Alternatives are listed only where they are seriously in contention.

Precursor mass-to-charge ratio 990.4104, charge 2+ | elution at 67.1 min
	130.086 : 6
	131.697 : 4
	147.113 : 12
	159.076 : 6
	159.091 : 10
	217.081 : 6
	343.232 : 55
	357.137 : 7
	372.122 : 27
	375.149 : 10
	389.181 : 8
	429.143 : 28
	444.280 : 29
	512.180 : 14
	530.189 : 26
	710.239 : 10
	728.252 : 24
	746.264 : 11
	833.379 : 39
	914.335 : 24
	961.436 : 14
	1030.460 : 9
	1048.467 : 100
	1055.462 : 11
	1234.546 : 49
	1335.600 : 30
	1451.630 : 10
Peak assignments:
130.086	y1-NH3
147.113	y1
159.076	internal GT
159.091	immonium W
217.081	internal TD
343.232	y3
372.122	b3
375.149	internal GTDT
429.143	b4
444.280	y4
512.180	b5-H2O
530.189	b5
728.252	b7-H2O
746.264	b7
833.379	y7
914.335	b8-H2O
961.436	y8
1030.460	y9-H2O
1048.467	y9
1234.546	y10
1335.600	y11
Best match: C[Pyro-carbamidomethyl]EVGTDTWSQC[Carbamidomethyl]NDTPVK [medium]

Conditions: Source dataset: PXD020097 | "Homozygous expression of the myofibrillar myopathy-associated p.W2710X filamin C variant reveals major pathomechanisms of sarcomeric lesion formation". Sample organism: Mus musculus. The sample: material: soleus muscle fiber sarcoplasm, laser-microdissected; extract: tryptic digest. Proteolysis was carried out with trypsin. Data were collected on Q Exactive.